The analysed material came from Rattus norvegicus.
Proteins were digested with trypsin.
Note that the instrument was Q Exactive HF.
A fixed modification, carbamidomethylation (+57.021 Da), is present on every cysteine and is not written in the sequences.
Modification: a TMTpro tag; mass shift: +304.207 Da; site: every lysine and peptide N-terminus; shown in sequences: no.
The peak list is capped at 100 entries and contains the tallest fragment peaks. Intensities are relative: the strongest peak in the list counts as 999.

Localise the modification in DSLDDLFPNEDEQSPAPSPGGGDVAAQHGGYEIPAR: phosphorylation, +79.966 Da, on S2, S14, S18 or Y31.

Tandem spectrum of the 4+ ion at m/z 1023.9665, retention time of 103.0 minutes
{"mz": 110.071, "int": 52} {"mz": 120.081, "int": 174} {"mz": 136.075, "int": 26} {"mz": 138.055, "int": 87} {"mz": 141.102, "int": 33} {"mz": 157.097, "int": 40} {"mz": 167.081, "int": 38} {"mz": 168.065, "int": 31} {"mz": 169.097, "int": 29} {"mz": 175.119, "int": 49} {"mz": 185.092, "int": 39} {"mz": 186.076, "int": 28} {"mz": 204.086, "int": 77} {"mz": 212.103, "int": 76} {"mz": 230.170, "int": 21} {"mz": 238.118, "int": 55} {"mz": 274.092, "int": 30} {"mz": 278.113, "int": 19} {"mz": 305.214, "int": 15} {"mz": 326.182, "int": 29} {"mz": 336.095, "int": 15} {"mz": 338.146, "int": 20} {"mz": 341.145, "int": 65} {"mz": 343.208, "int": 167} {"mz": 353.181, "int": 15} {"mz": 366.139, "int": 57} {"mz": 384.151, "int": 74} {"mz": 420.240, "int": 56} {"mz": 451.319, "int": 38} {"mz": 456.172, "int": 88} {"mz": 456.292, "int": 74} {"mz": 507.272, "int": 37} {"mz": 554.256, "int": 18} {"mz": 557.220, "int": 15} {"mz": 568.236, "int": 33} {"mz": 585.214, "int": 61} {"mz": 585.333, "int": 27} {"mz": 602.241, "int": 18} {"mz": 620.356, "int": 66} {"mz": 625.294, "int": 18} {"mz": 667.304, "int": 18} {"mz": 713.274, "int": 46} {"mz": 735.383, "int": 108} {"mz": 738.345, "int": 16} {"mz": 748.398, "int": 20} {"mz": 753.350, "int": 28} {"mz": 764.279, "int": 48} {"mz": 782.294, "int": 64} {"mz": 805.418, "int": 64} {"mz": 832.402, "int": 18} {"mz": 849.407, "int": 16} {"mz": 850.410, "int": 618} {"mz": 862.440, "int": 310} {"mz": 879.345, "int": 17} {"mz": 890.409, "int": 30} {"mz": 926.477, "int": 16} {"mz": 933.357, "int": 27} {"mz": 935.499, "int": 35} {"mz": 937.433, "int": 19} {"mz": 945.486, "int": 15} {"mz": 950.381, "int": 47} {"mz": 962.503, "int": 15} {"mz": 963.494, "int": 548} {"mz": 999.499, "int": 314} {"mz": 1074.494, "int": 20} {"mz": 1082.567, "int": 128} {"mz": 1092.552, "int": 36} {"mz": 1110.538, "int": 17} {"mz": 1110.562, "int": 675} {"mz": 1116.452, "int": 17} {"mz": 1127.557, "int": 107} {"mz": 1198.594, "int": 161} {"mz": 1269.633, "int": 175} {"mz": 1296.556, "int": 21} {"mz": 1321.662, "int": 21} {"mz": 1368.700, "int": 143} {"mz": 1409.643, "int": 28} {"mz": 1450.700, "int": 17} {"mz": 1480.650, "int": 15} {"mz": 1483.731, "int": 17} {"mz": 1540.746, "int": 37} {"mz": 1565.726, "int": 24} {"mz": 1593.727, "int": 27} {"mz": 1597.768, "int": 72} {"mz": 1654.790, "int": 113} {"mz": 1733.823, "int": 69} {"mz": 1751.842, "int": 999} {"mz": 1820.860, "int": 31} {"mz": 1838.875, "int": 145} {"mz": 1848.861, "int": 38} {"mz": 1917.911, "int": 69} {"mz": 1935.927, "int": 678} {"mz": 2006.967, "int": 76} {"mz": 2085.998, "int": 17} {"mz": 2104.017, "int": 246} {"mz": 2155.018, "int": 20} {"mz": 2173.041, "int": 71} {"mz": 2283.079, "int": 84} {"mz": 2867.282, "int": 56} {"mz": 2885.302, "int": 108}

DSLDDLFPNEDEQS[Phospho]PAPSPGGGDVAAQHGGYEIPAR, with S14 as the site. A fit to y_19 at 1838.875, y_20 at 1935.927 and y_22 at 2104.017 is obtained with S14 and not with S18. Placement on S14 fits b_5 at 850.410, b_6 at 963.494 and b_7 at 1110.562; placement on S2 does not. Putting the modification on S14 matches y_9 at 999.499, y_18 at 1751.842 and y_20 at 1935.927; putting it on Y31 does not.

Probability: 98%
Peak annotations: 110.071 immonium H | 120.081 immonium F | 136.075 immonium Y | 141.102 internal PA-28 | 157.097 internal PS-28 | 167.081 internal PS-18 | 169.097 internal PA | 175.119 y_1 | 185.092 internal PS | 212.103 internal PN | 278.113 internal GGY | 305.214 intact tag | 326.182 y_3-17 | 336.095 internal S[Phospho]PA | 341.145 internal PNE | 343.208 y_3 | 353.181 internal PAPS | 384.151 internal PGGGD | 420.240 b_1 | 456.172 internal PNED | 456.292 y_4 | 507.272 b_2 | 585.214 internal PNEDE | 585.333 y_5 | 620.356 b_3 | 713.274 internal PNEDEQ | 735.383 b_4 | 748.398 y_6 | 805.418 y_7 | 832.402 b_5-18 | 850.410 b_5 | 862.440 y_8 | 935.499 a_6 | 945.486 b_6-18 | 963.494 b_6 | 999.499 y_9 | 1082.567 a_7 | 1092.552 b_7-18 | 1110.538 y_10-17 | 1110.562 b_7 | 1127.557 y_10 | 1198.594 y_11 | 1269.633 y_12 | 1321.662 b_9 | 1368.700 y_13 | 1450.700 b_10 | 1483.731 y_14 | 1540.746 y_15 | 1565.726 b_11 | 1597.768 y_16 | 1654.790 y_17 | 1733.823 y_18-18 | 1751.842 y_18 | 1820.860 y_19-18 | 1838.875 y_19 | 1917.911 y_20-18 | 1935.927 y_20 | 2006.967 y_21 | 2085.998 y_22-18 | 2104.017 y_22 | 2173.041 y_23-98 | 2885.302 y_29-98